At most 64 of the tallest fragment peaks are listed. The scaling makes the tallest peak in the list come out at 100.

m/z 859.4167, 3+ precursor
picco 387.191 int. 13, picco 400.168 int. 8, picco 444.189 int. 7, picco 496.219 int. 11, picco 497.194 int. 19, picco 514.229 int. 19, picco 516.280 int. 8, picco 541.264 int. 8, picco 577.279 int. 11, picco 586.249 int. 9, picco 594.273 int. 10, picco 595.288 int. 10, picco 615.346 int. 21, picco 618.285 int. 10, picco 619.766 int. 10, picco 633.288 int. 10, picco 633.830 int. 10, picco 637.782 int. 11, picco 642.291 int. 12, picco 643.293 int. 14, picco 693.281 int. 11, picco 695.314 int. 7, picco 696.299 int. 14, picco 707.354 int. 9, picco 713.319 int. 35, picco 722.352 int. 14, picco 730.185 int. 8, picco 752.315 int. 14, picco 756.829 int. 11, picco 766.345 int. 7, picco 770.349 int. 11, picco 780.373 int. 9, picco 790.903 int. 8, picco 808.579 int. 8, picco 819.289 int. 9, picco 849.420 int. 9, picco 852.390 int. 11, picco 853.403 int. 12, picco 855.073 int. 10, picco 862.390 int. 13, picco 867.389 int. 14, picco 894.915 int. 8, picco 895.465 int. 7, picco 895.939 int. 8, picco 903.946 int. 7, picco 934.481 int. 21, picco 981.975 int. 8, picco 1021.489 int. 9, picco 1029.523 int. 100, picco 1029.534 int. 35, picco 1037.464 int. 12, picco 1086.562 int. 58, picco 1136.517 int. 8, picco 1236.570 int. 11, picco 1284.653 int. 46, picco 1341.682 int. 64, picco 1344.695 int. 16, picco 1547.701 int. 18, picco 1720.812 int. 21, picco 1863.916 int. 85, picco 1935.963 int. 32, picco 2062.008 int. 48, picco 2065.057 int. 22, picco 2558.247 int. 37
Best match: GNDGAVGAAGPP[Oxidation]GPTGPTGPP[Oxidation]GFP[Oxidation]GAVGAK
Probability correct: 35%
Peak assignments: 496.219: b_6-H2O | 497.194: b_6-NH3 | 514.229: b_6 | 615.346: y_7 | 633.830: y_14-H2O^2 | 642.291: b_8 | 695.314: b_9-H2O | 696.299: b_9-NH3 | 713.319: b_9 | 770.349: b_10 | 853.403: p-H2O^3 | 867.389: b_11 | 903.946: y_20^2 | 1029.534: y_11 | 1037.464: b_13 | 1086.562: y_12 | 1284.653: y_14 | 1341.682: y_15 | 1547.701: b_19 | 1863.916: y_21

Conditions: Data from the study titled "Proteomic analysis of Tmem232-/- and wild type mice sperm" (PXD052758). Sampled organism(s): Mus musculus. Experimental condition: material: sperm from caudal epididymis; time: 8 weeks old; multiplexed genotypes: Tmem232 knockout and wild type. The enzyme used for digestion was trypsin. Note that the instrument was timsTOF Pro. Processing: isotope clusters collapsed and converted to charge 1; other peaks left as measured.